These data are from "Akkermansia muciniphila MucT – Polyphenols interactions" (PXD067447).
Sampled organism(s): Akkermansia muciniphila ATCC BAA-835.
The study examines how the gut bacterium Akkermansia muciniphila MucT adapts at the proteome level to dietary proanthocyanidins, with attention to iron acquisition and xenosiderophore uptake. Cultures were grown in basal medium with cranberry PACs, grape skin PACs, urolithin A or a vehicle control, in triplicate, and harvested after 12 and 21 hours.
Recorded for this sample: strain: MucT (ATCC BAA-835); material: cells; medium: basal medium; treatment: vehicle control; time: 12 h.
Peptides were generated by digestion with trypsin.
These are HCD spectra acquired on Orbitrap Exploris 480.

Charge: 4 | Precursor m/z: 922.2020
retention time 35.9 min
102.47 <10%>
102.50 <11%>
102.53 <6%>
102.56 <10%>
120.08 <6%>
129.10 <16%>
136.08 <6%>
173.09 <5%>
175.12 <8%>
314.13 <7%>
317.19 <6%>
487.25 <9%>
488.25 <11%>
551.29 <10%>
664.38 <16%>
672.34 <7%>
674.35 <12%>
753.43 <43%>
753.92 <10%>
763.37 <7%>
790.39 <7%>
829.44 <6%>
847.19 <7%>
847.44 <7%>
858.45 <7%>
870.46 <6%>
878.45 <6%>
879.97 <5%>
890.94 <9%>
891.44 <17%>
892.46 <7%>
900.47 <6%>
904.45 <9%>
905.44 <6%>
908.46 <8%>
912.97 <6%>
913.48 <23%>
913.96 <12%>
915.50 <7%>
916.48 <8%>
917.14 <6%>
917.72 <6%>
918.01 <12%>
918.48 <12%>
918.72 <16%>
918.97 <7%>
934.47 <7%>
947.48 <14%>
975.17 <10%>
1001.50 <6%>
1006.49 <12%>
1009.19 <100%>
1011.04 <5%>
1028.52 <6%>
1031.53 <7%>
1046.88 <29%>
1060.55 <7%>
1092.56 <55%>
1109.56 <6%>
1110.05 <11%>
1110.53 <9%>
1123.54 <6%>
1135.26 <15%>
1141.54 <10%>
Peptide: no peptide assigned